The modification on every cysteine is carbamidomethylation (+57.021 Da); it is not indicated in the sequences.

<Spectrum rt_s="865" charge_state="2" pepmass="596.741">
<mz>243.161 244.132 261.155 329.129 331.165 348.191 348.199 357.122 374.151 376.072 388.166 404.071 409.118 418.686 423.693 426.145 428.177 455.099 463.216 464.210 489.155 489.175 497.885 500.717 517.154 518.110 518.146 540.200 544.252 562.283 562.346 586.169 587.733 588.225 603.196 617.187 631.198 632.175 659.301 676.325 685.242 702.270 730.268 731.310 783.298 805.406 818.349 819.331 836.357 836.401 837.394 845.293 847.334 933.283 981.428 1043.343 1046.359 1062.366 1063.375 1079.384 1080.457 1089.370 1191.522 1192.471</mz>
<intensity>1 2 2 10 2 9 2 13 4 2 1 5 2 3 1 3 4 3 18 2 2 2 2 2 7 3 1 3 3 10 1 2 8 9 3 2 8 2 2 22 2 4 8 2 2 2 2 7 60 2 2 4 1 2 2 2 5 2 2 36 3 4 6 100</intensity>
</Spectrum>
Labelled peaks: 261.155 (y(2) +NK), 348.191 (y(3) +S), 463.216 (y(4) +D), 562.283 (y(5) +V), 676.325 (y(6) +N), 836.357 (y(7) +C), 418.686 (y(7)²⁺), 1079.384 (y(8) +Y[Phospho]), 540.200 (y(8)²⁺), 357.122 (b(2) +LY[Phospho]), 517.154 (b(3) +C), 631.198 (b(4) +N), 730.268 (b(5) +V), 845.293 (b(6) +D), 1046.359 (b(8) +SN), 244.132 (y(2)-NH3), 331.165 (y(3)-NH3), 659.301 (y(6)-NH3), 818.349 (y(7)-H2O), 819.331 (y(7)-NH3), 1062.366 (y(8)-NH3), 329.129 (a(2)), 489.155 (a(3)), 702.270 (a(5)), 587.733 (parent-H2O²⁺), 588.225 (parent-NH3²⁺), 1192.471 (parent), 374.151 (int. CNV), 376.072 (int. Y[Phospho]C-CO), 404.071 (int. Y[Phospho]C), 489.175 (int. CNVD), 518.110 (int. Y[Phospho]CN)
Proposed peptides:
1. LY[Phospho]CNVDSNK [0.99]
Modifications: phosphorylation on Y2; Formula: C46H74N13O20PS; Monoisotopic mass: 1191.4631 Da; Source protein: Exosome complex component 10 (EXOSC10, Q01780); Taxon: Homo sapiens

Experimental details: The biological source of the sample is Homo sapiens. Sample details: strain: HEK293T; material: cell lysate; extract: TiO2 phosphopeptide enrichment. Digestion of the proteins employed trypsin.